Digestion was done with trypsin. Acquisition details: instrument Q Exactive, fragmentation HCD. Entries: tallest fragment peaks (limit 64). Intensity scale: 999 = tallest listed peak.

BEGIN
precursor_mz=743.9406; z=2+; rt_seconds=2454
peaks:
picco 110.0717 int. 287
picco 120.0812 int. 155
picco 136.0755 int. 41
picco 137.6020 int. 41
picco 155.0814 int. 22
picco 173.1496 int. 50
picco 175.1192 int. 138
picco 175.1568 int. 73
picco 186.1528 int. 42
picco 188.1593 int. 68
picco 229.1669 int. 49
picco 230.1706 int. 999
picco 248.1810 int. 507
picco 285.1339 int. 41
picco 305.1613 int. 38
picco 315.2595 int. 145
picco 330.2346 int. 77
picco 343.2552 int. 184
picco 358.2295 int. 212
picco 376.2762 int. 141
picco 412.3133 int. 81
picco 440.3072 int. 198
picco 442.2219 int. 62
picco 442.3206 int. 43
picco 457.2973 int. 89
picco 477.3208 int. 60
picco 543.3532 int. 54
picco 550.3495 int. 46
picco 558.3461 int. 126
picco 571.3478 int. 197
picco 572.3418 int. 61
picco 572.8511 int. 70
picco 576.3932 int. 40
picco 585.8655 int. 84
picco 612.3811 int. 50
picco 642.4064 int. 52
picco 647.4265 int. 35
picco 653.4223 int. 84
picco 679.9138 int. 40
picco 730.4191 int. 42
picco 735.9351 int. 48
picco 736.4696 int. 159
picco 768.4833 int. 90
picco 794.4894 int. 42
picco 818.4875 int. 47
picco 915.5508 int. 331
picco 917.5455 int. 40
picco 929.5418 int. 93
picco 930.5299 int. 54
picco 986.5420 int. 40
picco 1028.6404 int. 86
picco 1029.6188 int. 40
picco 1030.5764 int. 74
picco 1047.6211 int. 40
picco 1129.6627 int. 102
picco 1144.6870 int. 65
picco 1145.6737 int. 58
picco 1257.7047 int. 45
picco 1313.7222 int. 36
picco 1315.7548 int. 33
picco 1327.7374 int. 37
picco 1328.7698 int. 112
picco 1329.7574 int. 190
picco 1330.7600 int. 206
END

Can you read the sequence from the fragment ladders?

Precursor (2+) at m/z 743.9406: neutral mass 1485.867 Da.

y fragments, read from the C-terminus, starting with one water and one proton (19.018):
y1 175.1192: +156.1014 = R
y? 929.5418: +754.4226 = an unresolved gap
y? 1030.5764: +101.0346 = T
y? 1129.6627: +99.0863 = V
Subtract the last y ion from the whole peptide (MH+): 357.21 = Q with the terminal +229.16

b series (read from the N-terminus; start 1.007, a proton):
b1 358.2295: +357.2222 = Q with the terminal +229.16
b2 457.2973: +99.0678 = V
b3 558.3461: +101.0488 = T
b5 768.4833: +210.1372 = a gap, perhaps L/I + P
b6 915.5508: +147.0675 = F
b7 1028.6404: +113.0896 = L/I
Subtract the last b ion from the whole peptide (MH+, less water): 440.22 = an unresolved gap

Joining the ladders at b 1028.6404 and y 175.1192: 284.12 = a gap, perhaps F + H

Together the steps give (tmt)-QVT(210.1372 Da)FL(284.12 Da)R, with each open stretch written as its mass. Mass does not tell L from I, so L stands for either.

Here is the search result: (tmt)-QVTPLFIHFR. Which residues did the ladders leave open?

- PL: calculated 210.137, observed 210.1372
- HF: calculated 284.127, observed 284.12
Whole peptide: calculated 1485.866 Da, measured 1485.867.

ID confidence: secure, 99%
Assignments:
mz,ion
230.1706,tag ion
915.5508,b6
110.0717,H immonium
358.2295,b1
120.0812,F immonium
175.1192,y1
558.3461,b3
1129.6627,y9
929.5418,y7
768.4833,b5
457.2973,b2
1028.6404,b7
330.2346,a1
1030.5764,y8
442.2219,y3-NH3
305.1613,y2-NH3